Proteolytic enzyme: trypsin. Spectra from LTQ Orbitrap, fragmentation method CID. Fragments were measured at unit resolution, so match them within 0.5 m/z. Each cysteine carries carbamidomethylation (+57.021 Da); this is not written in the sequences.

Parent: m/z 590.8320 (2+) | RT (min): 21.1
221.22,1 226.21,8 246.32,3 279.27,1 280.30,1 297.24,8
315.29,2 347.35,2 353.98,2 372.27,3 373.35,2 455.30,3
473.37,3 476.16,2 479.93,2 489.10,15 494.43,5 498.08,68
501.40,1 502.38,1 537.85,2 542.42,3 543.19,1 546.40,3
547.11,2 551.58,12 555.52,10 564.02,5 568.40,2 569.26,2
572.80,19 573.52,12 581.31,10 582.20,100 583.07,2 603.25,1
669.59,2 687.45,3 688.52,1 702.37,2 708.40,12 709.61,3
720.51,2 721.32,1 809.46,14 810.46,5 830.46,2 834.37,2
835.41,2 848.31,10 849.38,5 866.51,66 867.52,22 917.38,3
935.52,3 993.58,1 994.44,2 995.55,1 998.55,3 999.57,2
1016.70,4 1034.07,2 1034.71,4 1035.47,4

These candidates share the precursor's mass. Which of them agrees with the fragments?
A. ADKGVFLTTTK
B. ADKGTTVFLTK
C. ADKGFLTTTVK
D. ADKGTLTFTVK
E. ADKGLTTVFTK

D; ADKGTLTFTVK.

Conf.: firm
Fragment assignments: 246.32 [y2], 297.24 [b3-H2O], 372.27 [b4], 455.30 [b5-H2O], 473.37 [b5], 489.10 [y9-H2O^2+], 494.43 [y4], 498.08 [y9^2+], 555.52 [y10^2+], 568.40 [b6-H2O], 582.20 [prec-H2O^2+], 669.59 [b7-H2O], 687.45 [b7], 688.52 [b7 M+1], 708.40 [y6], 809.46 [y7], 810.46 [y7 M+1], 866.51 [y8], 867.52 [y8 M+1], 935.52 [b9], 1016.70 [b10-H2O], 1034.71 [b10]